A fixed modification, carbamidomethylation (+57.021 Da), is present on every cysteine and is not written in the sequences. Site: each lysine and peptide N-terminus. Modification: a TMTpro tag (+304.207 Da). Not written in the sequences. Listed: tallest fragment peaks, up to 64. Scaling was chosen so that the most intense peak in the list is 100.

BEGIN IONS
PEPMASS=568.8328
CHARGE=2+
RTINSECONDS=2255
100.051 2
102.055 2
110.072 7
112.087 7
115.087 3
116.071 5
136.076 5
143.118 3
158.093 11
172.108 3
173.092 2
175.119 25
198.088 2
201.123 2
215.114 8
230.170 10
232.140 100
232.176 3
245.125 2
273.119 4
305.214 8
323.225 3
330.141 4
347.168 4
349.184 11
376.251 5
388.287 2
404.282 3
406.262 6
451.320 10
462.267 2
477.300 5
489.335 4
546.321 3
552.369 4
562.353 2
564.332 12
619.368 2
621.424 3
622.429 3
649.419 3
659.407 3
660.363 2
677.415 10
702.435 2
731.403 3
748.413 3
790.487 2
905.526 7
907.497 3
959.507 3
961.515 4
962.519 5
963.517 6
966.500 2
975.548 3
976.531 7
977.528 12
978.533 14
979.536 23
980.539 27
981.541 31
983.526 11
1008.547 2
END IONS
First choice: TASIIDGR - firm
PTMs: only the fixed ones | Elemental formula: C42[13C]7H86N12[15N]2O16 | Mass error: -1.0 ppm | Share of listed intensity explained: 45% | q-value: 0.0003 | Residues the ladder does not order: none
Ions assigned:
112.087	imm R-NH3
158.093	y(1)-NH3
175.119	y(1)
201.123	int. SI
215.114	y(2)-NH3
232.140	y(2)
305.214	whole tag
330.141	y(3)-NH3
347.168	y(3)
406.262	b(1)
477.300	b(2)
546.321	b(3)-H2O
564.332	b(3)
649.419	a(4)
659.407	b(4)-H2O
660.363	y(6)
677.415	b(4)
731.403	y(7)
905.526	b(6)

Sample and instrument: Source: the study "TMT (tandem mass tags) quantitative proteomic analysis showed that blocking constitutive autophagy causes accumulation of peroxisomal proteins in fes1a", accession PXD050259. The sample under study is from Arabidopsis thaliana. Recorded for this sample: material: seedlings; medium: MS solid medium. Digested with trypsin. Instrument = Q Exactive HF; fragmentation = HCD.